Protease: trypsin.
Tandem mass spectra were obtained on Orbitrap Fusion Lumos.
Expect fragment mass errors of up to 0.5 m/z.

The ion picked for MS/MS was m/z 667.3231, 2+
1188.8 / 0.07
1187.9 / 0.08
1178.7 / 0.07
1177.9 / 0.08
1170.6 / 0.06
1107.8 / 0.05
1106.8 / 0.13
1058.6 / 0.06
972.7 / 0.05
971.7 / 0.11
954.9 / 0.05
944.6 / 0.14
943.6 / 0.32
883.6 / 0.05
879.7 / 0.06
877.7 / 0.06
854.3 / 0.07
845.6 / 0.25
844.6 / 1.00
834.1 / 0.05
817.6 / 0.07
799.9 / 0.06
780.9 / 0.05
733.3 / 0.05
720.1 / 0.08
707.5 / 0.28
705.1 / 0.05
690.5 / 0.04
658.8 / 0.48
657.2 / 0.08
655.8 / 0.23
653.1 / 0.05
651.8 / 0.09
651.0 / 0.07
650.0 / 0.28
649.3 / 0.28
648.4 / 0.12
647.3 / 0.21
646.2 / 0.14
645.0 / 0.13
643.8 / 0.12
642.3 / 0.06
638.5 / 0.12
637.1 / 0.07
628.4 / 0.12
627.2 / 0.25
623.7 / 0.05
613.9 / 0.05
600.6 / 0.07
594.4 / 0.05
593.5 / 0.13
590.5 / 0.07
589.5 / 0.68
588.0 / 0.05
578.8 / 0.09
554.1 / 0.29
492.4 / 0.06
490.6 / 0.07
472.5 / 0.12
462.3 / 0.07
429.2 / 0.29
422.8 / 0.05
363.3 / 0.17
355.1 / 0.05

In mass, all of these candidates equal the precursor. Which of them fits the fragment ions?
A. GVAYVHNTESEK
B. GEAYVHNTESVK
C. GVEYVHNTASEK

Result: A, GVAYVHNTESEK. Compare the matched b and y ions: 18 for A, 5 for B and 9 for C.

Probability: 99%
Peaks accounted for: 363.3 (y3); 472.5 (b5-H2O or y8^2); 490.6 (b5); 492.4 (y4); 554.1 (y9^2); 589.5 (y10^2); 593.5 (y5); 594.4 (y5+i); 690.5 (y6-NH3); 707.5 (y6); 844.6 (y7); 845.6 (y7+i); 943.6 (y8); 944.6 (y8+i); 971.7 (b9); 972.7 (b9+i); 1058.6 (b10); 1106.8 (y9); 1107.8 (y9+i)